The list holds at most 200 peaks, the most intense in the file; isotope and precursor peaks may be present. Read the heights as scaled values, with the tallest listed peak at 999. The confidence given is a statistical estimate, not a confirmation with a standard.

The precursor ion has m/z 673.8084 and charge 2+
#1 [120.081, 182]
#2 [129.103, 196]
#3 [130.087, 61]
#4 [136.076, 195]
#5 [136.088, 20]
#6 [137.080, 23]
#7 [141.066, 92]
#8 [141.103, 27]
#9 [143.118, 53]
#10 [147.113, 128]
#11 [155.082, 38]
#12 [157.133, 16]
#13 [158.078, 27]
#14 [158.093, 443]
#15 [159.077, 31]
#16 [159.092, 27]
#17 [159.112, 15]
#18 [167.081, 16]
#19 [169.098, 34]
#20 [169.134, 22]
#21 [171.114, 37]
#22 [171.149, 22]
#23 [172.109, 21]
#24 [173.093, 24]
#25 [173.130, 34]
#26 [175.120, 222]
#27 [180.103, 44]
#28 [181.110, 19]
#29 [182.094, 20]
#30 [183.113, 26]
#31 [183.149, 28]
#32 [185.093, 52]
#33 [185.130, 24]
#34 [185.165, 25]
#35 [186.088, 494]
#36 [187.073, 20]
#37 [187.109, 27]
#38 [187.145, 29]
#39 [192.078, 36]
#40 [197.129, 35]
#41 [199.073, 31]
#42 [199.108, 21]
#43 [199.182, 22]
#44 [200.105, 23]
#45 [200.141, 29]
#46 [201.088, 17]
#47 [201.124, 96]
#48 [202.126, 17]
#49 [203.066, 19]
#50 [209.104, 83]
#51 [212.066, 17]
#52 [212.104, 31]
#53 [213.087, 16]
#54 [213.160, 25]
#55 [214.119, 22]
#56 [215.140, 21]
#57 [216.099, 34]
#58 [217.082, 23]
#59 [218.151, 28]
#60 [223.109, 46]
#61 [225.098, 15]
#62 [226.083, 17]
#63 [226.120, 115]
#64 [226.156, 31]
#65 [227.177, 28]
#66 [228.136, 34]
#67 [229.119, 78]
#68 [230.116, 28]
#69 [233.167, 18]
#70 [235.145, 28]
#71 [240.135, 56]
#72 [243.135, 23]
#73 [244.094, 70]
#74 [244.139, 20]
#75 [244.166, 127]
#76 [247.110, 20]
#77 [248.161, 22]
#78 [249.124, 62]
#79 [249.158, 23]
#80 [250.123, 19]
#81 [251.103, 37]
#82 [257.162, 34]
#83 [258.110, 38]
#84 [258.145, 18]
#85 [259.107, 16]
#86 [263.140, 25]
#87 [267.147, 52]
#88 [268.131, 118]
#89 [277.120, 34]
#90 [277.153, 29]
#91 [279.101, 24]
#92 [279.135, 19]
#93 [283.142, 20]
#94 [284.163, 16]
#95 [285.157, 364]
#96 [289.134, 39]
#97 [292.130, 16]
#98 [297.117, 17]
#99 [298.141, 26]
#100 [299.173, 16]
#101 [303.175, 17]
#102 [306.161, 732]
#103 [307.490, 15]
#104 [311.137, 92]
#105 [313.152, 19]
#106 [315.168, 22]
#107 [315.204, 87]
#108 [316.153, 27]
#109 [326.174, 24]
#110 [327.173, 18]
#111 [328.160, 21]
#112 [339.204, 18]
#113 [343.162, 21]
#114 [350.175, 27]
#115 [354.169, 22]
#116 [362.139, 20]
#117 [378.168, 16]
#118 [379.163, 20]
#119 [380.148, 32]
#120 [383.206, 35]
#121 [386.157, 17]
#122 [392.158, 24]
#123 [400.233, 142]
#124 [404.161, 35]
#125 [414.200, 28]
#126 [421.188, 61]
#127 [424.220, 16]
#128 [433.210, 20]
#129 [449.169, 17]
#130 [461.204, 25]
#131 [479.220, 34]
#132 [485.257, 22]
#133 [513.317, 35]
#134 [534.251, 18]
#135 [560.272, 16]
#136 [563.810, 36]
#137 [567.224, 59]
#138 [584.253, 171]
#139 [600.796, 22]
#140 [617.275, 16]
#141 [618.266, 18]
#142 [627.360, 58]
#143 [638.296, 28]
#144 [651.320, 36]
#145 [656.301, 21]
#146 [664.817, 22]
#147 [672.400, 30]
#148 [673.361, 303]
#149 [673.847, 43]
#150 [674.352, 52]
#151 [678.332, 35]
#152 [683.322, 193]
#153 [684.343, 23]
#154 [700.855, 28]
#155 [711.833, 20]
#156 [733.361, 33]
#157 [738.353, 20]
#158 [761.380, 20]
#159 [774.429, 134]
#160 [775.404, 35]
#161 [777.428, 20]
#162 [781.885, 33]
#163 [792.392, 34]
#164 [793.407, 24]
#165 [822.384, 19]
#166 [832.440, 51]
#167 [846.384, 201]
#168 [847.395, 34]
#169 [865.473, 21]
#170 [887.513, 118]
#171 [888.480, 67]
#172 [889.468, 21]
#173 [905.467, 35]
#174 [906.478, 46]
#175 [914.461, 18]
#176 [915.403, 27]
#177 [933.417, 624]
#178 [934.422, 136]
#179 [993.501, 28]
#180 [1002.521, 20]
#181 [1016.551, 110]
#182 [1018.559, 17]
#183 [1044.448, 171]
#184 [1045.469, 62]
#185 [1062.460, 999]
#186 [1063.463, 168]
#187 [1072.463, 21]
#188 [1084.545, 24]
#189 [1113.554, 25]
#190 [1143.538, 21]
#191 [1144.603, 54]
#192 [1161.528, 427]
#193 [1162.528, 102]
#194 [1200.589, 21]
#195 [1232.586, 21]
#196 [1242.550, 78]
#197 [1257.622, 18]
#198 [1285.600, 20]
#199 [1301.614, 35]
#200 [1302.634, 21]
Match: NAVESYVYDMR
How sure: very high
Mods: none | Molecular formula: C58H87N15O20S | Monoisotopic mass: 1345.5973 Da | Cleavages seen: 9 of 10
Peak labels:
175.120,y1
306.161,y2
421.188,y3
584.253,y4
683.322,y5
846.384,y6
933.417,y7
1062.460,y8
1161.528,y9
186.088,b2
285.157,b3
414.200,b4
289.134,y2-NH3
404.161,y3-NH3
567.224,y4-NH3
915.403,y7-H2O
1044.448,y8-H2O
267.147,b3-H2O
268.131,b3-NH3
158.093,a2
257.162,a3
143.118,internal AV-CO
171.114,internal AV
199.073,internal ES-H2O
201.124,internal VE-CO
217.082,internal ES
223.109,internal SY-CO
229.119,internal VE
235.145,internal YV-CO
251.103,internal SY
263.140,internal YV
279.101,internal YD
298.141,internal VES-H2O
316.153,internal VES
350.175,internal SYV
378.168,internal VYD
380.148,internal ESY
136.076,Imm-Y
137.080,Imm-Y isotope
202.126,internal VE-CO isotope
847.395,y6 isotope
934.422,y7 isotope
1063.463,y8 isotope
1162.528,y9 isotope

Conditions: Sample conditions: organism: Pseudodiploria strigosa; material: coral nubbin (tissue with skeleton). The protein sample was treated with trypsin for digestion. The peptides were measured on Orbitrap Fusion Lumos.